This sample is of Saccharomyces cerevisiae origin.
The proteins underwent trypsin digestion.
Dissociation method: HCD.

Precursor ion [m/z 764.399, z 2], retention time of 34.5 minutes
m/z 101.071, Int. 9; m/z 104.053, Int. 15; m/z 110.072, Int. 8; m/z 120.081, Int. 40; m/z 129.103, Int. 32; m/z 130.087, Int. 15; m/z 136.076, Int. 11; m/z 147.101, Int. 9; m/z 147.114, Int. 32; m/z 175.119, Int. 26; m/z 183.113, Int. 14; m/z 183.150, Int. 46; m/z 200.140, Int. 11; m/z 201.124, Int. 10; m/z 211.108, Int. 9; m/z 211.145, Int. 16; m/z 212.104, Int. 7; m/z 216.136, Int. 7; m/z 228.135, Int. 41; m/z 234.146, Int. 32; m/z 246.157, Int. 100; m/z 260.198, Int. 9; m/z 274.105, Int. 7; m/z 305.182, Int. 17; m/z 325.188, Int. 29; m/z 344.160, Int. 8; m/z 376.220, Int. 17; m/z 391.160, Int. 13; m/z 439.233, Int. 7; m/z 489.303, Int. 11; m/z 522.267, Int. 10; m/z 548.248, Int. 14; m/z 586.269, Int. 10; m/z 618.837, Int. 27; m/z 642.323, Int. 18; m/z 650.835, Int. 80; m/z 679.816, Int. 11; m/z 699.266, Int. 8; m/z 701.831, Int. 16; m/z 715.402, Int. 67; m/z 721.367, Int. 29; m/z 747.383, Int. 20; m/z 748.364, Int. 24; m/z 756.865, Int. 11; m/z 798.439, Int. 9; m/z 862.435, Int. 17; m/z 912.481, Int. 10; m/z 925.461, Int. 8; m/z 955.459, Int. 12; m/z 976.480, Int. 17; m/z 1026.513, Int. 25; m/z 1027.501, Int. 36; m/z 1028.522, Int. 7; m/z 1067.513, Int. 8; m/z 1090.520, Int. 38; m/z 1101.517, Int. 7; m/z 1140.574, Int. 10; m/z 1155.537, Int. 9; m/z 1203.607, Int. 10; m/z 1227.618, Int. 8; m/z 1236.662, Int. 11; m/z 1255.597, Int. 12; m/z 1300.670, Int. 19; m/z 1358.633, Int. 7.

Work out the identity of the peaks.
147.114 (y1 +K) | 234.146 (y2 +S) | 305.182 (y3 +A) | 376.220 (y4 +A) | 489.303 (y5 +L) | 715.402 (y7 +PE) | 862.435 (y8 +M(ox)) | 976.480 (y9 +N) | 1090.520 (y10 +N) | 1203.607 (y11 +L) | 1300.670 (y12 +P) | 650.835 (y12++) | 228.135 (b2 +IN) | 325.188 (b3 +P) | 129.103 (y1-H2O) | 130.087 (y1-NH3) | 216.136 (y2-H2O) | 798.439 (y8-CH4SO) | 912.481 (y9-CH4SO) | 1236.662 (y12-CH4SO) | 618.837 (y12-CH4SO++) | 642.323 (y12-NH3++) | 211.108 (b2-NH3) | 200.140 (a2) | 183.150 (internal-PL-CO) | 211.145 (internal-PL) | 212.104 (internal-NP) | 439.233 (internal-NPLN) | 586.269 (internal-PLNNM(ox)) | 104.053 (immonium M)

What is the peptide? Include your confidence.
INPLNNM(ox)PELAASK (confidence 99%)

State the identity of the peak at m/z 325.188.
m/z 325.188 corresponds to b3, i.e. the first 3 residues (INP), charge 1+.

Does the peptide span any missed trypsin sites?
No.